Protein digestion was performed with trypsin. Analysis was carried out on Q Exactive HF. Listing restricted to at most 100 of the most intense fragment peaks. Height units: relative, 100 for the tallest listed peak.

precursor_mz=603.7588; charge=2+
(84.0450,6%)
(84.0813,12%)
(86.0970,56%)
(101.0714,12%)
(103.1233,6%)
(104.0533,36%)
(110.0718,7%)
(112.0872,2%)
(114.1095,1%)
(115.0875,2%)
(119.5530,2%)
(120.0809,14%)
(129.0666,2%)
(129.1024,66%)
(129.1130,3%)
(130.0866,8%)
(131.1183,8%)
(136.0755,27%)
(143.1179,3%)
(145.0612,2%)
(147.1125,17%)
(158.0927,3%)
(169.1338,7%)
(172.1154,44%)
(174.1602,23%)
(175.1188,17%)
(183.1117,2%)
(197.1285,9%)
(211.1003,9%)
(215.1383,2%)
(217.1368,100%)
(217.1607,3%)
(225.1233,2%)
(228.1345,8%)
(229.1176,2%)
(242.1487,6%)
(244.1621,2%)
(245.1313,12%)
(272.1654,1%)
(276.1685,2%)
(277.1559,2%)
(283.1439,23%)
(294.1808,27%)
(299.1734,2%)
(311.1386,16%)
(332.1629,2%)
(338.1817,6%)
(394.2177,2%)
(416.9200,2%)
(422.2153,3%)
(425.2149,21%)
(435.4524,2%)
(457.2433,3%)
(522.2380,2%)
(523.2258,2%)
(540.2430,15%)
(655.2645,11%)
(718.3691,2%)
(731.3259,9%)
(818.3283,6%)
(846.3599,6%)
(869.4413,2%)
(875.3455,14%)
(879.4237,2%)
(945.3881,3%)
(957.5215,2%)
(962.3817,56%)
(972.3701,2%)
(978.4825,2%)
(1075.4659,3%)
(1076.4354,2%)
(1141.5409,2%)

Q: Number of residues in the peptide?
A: Number of residues: 10.

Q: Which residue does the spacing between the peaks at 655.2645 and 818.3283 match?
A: Observed 163.0638, residue mass 163.0633, matched to tyrosine (Y).

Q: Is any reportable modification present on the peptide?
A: No, none.

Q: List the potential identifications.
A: MLSGYDDSYR
Match probability: 99%
Could also be: -

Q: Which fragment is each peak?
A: {"y(1)": 175.1188, "y(2)": 338.1817, "y(3)": 425.2149, "y(4)": 540.2430, "y(5)": 655.2645, "y(6)": 818.3283, "y(7)": 875.3455, "y(8)": 962.3817, "y(9)": 1075.4659, "b(2)": 245.1313, "b(3)": 332.1629, "y(1)-NH3": 158.0927, "a(2)": 217.1368, "int(SG)": 145.0612, "immonium L/I": 86.0970, "immonium M": 104.0533, "immonium R-NH3": 112.0872, "immonium R": 129.1130, "immonium Y": 136.0755}

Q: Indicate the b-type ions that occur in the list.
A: b2 and b3.

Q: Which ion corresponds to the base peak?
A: The signal at m/z 217.1368 is annotated a(2): the first 2 residues (ML), charge 1+, minus CO.

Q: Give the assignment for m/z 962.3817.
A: m/z 962.3817, ion y(8), the last 8 residues (SGYDDSYR), charge 1+.

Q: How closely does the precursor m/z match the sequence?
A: We calculate m/z 603.7584, so the error is +0.6 ppm.